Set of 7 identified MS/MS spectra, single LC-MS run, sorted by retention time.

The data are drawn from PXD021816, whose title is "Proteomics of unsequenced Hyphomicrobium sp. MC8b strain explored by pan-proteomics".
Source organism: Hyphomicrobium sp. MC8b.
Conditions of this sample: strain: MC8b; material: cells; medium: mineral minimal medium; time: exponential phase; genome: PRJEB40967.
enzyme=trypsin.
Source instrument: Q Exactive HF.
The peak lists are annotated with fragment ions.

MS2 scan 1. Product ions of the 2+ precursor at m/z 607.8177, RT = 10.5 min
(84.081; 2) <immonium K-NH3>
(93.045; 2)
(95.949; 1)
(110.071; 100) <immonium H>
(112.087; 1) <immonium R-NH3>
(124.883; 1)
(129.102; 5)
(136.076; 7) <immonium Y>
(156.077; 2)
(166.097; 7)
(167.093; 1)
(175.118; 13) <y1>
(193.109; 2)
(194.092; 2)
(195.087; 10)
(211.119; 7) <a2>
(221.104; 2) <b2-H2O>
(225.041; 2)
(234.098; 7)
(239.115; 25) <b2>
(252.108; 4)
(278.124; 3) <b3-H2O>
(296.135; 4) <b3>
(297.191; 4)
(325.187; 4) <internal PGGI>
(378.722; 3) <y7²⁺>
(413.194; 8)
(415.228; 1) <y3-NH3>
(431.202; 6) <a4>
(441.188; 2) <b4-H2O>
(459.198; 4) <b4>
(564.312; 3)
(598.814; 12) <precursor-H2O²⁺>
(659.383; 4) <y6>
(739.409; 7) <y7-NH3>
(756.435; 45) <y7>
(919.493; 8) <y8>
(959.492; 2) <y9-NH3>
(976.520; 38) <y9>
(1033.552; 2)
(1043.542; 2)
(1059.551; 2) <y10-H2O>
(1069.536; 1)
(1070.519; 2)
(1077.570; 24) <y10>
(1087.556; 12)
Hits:
#1 HTGYPGGIKER: almost certain, 99%

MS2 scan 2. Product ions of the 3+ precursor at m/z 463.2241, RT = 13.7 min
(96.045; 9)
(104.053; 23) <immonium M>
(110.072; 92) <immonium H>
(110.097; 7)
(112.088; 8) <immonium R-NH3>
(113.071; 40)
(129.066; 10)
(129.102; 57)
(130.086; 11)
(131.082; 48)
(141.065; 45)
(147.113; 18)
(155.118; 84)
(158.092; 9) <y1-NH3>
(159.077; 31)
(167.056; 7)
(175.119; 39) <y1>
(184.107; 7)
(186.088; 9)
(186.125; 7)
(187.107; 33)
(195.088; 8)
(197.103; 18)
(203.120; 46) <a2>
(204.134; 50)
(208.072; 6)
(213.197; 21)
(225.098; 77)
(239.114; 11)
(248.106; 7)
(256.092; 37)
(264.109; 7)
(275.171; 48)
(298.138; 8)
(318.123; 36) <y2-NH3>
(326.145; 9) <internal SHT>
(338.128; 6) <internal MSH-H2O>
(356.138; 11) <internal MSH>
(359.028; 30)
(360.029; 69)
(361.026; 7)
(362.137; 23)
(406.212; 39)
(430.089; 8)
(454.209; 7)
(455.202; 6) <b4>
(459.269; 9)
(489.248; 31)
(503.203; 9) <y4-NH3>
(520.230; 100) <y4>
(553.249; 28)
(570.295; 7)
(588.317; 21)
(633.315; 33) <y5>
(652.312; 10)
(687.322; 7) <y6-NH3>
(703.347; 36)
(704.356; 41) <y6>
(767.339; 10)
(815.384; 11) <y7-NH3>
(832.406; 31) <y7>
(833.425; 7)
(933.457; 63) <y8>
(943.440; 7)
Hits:
#1 VMSHTQALGQC(cam)R: almost certain, 99%

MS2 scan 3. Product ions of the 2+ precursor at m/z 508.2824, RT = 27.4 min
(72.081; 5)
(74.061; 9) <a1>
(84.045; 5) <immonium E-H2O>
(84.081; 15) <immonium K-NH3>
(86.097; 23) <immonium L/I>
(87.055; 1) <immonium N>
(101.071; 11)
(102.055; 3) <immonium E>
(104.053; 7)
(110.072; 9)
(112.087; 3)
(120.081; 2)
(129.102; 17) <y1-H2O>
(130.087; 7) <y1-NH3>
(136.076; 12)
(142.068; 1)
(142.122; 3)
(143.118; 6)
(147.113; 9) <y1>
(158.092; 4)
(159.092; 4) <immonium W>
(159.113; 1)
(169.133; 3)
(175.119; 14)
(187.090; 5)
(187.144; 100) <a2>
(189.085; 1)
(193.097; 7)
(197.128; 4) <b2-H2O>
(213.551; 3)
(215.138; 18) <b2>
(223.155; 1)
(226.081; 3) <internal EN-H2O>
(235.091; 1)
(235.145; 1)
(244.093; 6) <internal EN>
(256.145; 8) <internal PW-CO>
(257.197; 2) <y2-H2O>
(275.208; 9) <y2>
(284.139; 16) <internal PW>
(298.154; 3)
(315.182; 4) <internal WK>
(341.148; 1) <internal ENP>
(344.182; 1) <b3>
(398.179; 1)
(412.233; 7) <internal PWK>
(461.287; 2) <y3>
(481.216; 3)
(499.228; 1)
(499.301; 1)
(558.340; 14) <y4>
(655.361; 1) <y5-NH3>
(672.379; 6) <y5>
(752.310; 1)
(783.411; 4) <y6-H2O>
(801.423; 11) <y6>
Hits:
#1 TLENPWKK: almost certain, 99%

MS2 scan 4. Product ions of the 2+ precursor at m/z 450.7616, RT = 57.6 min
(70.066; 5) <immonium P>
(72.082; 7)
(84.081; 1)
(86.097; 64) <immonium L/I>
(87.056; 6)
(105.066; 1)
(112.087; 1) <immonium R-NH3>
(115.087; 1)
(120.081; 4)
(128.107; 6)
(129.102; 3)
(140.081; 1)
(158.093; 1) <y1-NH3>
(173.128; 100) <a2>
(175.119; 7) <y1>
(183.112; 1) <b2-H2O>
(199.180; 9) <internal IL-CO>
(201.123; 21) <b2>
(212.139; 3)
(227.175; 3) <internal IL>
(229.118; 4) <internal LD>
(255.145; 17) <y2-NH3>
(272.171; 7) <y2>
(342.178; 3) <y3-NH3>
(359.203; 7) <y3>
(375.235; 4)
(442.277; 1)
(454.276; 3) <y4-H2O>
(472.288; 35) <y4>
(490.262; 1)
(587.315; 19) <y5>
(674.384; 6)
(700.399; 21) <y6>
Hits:
#1 SILDLSPR: almost certain, 99%

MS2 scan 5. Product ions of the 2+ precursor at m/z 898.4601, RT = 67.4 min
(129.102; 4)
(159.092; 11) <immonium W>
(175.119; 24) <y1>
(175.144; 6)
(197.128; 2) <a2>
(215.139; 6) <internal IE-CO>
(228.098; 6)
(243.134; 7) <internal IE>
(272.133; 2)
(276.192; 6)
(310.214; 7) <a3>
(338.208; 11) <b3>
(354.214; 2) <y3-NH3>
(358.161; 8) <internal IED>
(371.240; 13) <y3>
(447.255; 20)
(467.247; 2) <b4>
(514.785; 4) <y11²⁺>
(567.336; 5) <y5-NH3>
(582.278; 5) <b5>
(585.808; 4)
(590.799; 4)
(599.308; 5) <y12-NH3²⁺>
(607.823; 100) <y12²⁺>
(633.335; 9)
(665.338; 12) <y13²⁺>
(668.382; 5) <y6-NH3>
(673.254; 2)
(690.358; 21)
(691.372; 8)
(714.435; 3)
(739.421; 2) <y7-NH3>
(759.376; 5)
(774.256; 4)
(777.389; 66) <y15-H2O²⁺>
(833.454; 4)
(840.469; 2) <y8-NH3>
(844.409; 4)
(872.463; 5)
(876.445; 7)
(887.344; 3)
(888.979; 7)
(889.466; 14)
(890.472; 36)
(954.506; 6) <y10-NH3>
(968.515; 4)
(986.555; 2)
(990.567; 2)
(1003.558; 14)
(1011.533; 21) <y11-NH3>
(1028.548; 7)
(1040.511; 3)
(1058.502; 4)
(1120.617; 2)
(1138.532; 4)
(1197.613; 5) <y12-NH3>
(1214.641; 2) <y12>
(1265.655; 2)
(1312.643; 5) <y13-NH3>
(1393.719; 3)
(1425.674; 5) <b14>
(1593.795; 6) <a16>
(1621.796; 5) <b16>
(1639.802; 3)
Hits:
#1 (pyro)-QLIEDWGGGTATGRPVR: highly likely, 90%

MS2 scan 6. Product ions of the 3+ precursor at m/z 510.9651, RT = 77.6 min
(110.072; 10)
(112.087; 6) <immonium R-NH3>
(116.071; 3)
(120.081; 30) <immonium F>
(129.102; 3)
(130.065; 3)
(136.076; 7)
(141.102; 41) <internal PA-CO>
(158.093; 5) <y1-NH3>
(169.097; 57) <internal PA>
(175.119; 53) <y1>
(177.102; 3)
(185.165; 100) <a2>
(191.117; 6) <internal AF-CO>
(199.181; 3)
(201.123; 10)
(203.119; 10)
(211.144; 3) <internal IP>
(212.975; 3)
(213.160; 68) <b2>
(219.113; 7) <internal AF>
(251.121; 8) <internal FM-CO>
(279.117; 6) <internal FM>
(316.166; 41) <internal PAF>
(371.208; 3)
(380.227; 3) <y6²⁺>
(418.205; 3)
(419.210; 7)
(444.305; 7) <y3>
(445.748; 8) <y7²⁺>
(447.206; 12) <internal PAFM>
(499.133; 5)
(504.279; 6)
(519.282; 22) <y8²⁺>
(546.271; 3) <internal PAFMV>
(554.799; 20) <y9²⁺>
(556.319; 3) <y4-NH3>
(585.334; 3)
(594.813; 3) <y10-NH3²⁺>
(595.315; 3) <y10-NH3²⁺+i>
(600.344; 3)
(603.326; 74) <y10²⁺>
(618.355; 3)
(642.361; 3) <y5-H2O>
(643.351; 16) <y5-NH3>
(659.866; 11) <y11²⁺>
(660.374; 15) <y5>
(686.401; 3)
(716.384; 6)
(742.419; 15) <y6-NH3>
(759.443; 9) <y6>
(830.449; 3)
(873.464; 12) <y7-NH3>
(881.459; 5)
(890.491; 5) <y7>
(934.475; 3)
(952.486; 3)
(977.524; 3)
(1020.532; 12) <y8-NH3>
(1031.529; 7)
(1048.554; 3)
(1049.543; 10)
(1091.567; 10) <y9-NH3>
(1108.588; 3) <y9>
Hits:
#1 VLIPAFMVSELRR: almost certain, 99%

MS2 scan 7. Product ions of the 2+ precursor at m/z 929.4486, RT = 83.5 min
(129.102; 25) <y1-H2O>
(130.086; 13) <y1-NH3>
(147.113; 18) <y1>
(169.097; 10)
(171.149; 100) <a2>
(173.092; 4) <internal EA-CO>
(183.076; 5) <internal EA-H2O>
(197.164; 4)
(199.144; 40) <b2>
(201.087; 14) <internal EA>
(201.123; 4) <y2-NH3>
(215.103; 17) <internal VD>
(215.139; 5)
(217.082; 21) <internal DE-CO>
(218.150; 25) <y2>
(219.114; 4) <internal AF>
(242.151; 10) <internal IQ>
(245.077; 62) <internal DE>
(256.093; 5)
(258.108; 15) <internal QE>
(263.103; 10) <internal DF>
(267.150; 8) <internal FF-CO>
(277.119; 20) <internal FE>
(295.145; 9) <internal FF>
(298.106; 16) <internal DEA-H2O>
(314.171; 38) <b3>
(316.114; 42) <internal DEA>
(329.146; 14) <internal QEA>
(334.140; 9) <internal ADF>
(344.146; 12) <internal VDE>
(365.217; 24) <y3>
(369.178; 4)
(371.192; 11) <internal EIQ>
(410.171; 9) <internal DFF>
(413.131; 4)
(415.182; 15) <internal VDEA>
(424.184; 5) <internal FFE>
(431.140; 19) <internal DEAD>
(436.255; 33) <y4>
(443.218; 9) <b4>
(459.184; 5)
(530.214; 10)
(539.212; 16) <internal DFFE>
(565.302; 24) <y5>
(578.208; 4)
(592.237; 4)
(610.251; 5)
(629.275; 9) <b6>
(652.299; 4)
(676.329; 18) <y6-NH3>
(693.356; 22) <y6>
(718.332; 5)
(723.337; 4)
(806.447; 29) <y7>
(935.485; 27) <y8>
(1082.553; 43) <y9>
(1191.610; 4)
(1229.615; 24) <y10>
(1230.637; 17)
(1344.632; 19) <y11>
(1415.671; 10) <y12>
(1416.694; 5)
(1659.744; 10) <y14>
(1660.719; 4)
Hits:
#1 VVDEADFFEIQEAFAK: almost certain, 99%